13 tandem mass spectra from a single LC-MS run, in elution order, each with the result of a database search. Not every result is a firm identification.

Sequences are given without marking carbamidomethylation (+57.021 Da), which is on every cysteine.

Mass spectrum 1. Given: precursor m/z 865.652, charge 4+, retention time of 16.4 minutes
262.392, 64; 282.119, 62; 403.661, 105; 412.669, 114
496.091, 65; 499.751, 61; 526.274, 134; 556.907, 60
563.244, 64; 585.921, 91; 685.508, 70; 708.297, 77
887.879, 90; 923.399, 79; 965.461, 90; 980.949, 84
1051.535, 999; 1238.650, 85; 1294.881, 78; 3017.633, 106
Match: SGHGSSSSHVSSSSSGLSSAVSSSSSVPSSSTSTTRK picked at isotope +2 (0.60)
Neutral mass: 3458.579 Da (M+2 peak)
Peak labels: 1051.54 y10; 526.27 y10^2; 965.46 y20^2; 282.12 b3; 412.67 b9^2; 923.40 b10; 708.30 b16^2; 403.66 b9-18^2

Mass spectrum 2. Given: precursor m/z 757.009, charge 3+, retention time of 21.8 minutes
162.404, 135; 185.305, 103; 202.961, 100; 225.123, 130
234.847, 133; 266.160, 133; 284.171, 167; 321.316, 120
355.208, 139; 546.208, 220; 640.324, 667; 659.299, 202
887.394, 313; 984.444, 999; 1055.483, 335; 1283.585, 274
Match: NDCRLPNGQIDPSCPGMAHK picked at isotope +2 (0.90)
PTMs: only the fixed ones | Monoisotopic mass: 2266.0041 Da | Neutral mass: 2268.005 Da (M+2 peak)
Peak labels: 284.17 y2; 355.21 y3; 640.32 y6; 887.39 y8; 984.44 y9; 546.21 b4; 659.30 b5; 1055.48 b9; 1283.59 b11

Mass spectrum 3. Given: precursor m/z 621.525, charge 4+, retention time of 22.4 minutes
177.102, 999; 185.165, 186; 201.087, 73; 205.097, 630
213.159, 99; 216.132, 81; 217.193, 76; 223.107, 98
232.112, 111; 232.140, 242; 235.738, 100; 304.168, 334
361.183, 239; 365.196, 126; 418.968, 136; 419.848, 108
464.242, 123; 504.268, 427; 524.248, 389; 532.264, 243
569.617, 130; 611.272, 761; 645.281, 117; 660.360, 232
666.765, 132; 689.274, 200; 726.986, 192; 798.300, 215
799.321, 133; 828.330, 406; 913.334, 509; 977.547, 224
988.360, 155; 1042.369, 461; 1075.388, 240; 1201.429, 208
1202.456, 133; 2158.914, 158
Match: GFVLSGDKCVSKESCGCSYEGR picked at isotope +1 (0.99)
PTMs: only the fixed ones | Monoisotopic mass: 2481.0723 Da | Neutral mass: 2482.071 Da (M+1 peak)
Peak labels: 232.14 y2; 361.18 y3; 524.25 y4; 611.27 y5; 828.33 y7; 988.36 y8; 1075.39 y9; 666.77 y11^2; 689.27 y18^3; 726.99 y19^3; 205.10 b2; 304.17 b3; 532.26 b10^2; 177.10 a2; 185.17 internal VL-28; 213.16 internal VL; 216.13 internal SK

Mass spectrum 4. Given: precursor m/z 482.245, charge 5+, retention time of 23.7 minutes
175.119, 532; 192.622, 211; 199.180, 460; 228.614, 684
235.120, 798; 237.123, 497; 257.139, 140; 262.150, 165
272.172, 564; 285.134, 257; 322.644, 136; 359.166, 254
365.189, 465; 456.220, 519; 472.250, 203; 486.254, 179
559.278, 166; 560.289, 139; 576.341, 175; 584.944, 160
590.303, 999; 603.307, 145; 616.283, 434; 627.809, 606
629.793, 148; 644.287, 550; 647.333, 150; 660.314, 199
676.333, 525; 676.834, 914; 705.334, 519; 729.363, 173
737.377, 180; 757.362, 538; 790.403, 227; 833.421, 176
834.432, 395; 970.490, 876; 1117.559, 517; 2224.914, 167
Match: APSRN(+0.98)GMLLNPHFHKDWQTR picked at isotope +1 (0.55); else APSRNGMLLN(+0.98)PHFHKDWQTR picked at isotope +1 (0.35)
Neutral mass: 2406.189 Da (M+1 peak)
Peak labels (best match): 175.12 y1; 590.30 y4; 705.33 y5; 833.42 y6; 970.49 y7; 1117.56 y8; 559.28 y8^2; 627.81 y9^2; 676.33 y10^2; 359.17 internal SRN(+0.98); 456.22 internal PSRN(+0.98); 676.83 y10^2 M+1

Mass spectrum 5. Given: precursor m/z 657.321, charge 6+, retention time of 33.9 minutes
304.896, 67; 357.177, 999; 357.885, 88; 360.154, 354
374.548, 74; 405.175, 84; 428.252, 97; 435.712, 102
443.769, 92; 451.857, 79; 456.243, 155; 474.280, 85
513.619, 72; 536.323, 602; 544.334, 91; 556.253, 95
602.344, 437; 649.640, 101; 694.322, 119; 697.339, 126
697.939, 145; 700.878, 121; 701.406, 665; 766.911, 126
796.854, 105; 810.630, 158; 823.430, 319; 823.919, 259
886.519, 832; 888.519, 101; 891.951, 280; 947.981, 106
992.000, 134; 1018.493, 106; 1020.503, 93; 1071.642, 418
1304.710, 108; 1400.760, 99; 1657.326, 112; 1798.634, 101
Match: VEQVPFDASTLHSNNNMAAQHNMVDDGKGKVQIWR picked at isotope +2 (0.65); else VEQVPFDASTLHSNNNMAAQ(+0.98)HNMVDDGKGKVQIWR picked at isotope +1 (0.10)
The 1 Da shift has two readings: isotope or deamidation.
Neutral mass: 3937.882 Da (M+2 peak)
Peak labels (best match): 474.28 y3; 602.34 y4; 701.41 y5; 886.52 y7; 443.77 y7^2; 1071.64 y9; 536.32 y9^2; 357.89 y9^3; 1400.76 y12; 700.88 y12^2; 823.43 y14^2; 891.95 y15^2; 357.18 b3; 456.24 b4; 1018.49 y18-17^2; 697.34 b13-18^2; 428.25 a4; 360.15 internal PFD

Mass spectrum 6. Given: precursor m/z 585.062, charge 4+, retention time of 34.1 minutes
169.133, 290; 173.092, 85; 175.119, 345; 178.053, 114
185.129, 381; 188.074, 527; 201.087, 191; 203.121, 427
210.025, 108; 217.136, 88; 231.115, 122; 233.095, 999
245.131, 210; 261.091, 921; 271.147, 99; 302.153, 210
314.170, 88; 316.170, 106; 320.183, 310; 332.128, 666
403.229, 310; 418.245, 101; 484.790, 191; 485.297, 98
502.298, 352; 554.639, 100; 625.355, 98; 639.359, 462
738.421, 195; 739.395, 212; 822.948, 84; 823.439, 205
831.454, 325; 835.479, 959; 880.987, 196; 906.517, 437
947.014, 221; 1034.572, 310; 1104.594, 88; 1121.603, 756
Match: MEALMVALNNKSQAPVHVVER picked at isotope +1 (0.99)
PTMs: none | Monoisotopic mass: 2335.2141 Da | Neutral mass: 2336.219 Da (M+1 peak)
Peak labels: 175.12 y1; 403.23 y3; 502.30 y4; 639.36 y5; 320.18 y5^2; 738.42 y6; 835.48 y7; 418.25 y7^2; 906.52 y8; 1034.57 y9; 1121.60 y10; 625.36 y11^2; 739.40 y13^2; 831.45 y15^2; 554.64 y15^3; 880.99 y16^2; 261.09 b2; 332.13 b3; 822.95 y15-17^2; 233.10 a2; 173.09 internal EA-28; 185.13 internal AL; 201.09 internal EA; 203.12 internal MV-28; 217.14 internal LM-28; 231.12 internal MV; 245.13 internal LM; 302.15 internal MVA; 314.17 internal EAL; 316.17 internal ALM

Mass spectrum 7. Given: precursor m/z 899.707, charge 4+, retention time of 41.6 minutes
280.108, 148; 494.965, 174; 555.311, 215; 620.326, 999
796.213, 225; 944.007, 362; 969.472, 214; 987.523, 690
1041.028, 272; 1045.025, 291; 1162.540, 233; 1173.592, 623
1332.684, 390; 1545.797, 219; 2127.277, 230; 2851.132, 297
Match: VEKLADDFSLMSGLDSPLDTKPKTAESVPTTSSK picked at isotope +1 (0.60)
Neutral mass: 3594.799 Da (M+1 peak)
Peak labels: 620.33 y6; 1332.68 y13; 944.01 y18^2; 987.52 y19^2; 1045.03 y20^2; 1173.59 y23^2; 555.31 internal PLDTK

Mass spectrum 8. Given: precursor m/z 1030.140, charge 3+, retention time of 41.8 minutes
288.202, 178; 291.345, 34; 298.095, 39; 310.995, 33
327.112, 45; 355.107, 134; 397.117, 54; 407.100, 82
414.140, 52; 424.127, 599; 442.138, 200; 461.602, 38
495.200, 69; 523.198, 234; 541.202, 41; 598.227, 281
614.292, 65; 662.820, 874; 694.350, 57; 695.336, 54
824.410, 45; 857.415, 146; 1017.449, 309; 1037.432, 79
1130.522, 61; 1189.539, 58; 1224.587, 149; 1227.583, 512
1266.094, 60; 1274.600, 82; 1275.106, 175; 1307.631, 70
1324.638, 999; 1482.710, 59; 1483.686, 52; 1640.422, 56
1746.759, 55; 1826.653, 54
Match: CN(-17.03)PSVGLICHNKDQGTPPICYNYEIR (0.70)
Neutral mass: 3087.398 Da
Peak labels: 288.20 y2; 694.35 y5; 857.42 y6; 1017.45 y7; 1130.52 y8; 1227.58 y9; 614.29 y9^2; 1324.64 y10; 662.82 y10^2; 1482.71 y12; 1189.54 y19^2; 1274.60 y21^2; 355.11 b3; 442.14 b4; 541.20 b5; 598.23 b6; 824.41 b8; 1307.63 y10-17; 1266.09 y21-17^2; 424.13 b4-18; 523.20 b5-18; 1746.76 b16-18; 327.11 a3; 414.14 a4; 298.10 internal CH; 1275.11 y21^2 M+1

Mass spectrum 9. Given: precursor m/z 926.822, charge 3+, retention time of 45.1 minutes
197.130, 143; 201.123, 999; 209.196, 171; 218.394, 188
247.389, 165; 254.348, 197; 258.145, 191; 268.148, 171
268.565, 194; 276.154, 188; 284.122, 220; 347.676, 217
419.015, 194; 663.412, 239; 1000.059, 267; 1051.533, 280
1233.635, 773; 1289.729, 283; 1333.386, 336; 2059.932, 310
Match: SLLSSYENKLVREEVAPADISSLEK picked at isotope +1 (0.60)
Neutral mass: 2777.444 Da (M+1 peak)
Peak labels: 276.15 y2; 201.12 b2; 1051.53 b19^2; 258.15 y2-18; 284.12 internal PAD

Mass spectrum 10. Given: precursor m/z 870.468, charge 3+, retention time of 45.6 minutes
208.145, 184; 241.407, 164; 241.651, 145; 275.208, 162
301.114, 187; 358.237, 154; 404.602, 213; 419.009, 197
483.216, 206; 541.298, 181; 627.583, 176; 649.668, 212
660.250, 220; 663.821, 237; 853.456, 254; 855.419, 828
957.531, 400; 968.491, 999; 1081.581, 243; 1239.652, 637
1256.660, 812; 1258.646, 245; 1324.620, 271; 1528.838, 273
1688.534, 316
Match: MRYVAAYLLSALGGNASPQAADIKK picked at isotope +1 (0.90)
PTMs: none | Monoisotopic mass: 2607.3843 Da | Neutral mass: 2608.382 Da (M+1 peak)
Peak labels: 275.21 y2; 957.53 y9; 1256.66 y13; 855.42 b7; 968.49 b8; 1081.58 b9; 541.30 b9^2; 1239.65 b11; 483.22 internal PQAAD

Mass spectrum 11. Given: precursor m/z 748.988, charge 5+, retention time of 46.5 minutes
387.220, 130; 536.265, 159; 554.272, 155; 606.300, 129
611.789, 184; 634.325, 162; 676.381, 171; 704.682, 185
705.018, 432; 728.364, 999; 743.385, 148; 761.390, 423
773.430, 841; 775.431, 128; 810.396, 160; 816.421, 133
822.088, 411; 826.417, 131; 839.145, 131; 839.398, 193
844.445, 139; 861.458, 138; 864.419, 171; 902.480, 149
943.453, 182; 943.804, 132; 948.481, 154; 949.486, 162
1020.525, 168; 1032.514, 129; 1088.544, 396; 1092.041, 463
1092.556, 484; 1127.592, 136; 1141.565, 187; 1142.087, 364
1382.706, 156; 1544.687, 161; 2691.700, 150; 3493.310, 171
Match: ATGGRIITVEDHYREGGLGEAVLSAVGEEPGIMVTR picked at isotope +1 (0.60)
Neutral mass: 3739.904 Da (M+1 peak)
Peak labels: 676.38 y6; 773.43 y7; 387.22 y7^2; 902.48 y8; 1088.54 y10; 704.68 b20^3; 1092.04 b21^2; 728.36 b21^3; 1141.57 b22^2; 761.39 b22^3; 536.27 y10-17^2; 705.02 b20^3 M+1

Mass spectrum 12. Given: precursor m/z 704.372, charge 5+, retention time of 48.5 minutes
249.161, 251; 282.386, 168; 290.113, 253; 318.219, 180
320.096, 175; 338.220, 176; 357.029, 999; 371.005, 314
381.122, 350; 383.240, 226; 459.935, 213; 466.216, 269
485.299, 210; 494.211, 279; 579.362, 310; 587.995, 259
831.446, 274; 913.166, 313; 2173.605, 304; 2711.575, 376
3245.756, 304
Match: GCYIISSPDSNNQSWIEKLLNKYVKPVHVK picked at isotope +1 (0.55)
Neutral mass: 3516.824 Da (M+1 peak)
Peak labels: 383.24 y3; 579.36 y5; 485.30 y8^2; 381.12 b3; 494.21 b4

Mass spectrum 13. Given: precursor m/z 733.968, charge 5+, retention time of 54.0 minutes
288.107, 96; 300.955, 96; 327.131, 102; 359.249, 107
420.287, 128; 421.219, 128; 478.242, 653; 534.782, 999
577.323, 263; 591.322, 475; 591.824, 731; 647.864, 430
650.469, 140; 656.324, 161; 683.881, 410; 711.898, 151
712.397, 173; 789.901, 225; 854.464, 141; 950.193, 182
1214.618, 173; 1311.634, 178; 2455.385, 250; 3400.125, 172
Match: SRTPYHVNLLLAGFDETDGPGLYYMDHLSALAK picked at isotope +1 (0.90)
PTMs: none | Monoisotopic mass: 3663.8032 Da | Neutral mass: 3664.804 Da (M+1 peak)
Peak labels: 854.46 y8; 1311.63 y11; 656.32 y11^2; 789.90 y14^2; 421.22 b7^2; 478.24 b8^2; 534.78 b9^2; 591.32 b10^2; 647.86 b11^2; 711.90 b13^2; 327.13 internal YY; 591.82 b10^2 M+1; 712.40 b13^2 M+1

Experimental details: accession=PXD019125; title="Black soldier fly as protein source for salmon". Material from Salmo salar was analysed. The study tested how diets with graded levels of black soldier fly larvae meal or paste, replacing part of the protein of a fishmeal and plant protein control diet, affect gut health, immune response and the skin mucus proteome of pre-smolt Atlantic salmon. Seven diets (two controls, three larvae meal levels, two larvae paste levels) were fed to triplicate tanks for seven weeks, and skin mucus from three fish per diet was analysed by label-free proteomics. The enzyme used for digestion was trypsin. The spectra come from Q Exactive, and fragmentation was by HCD.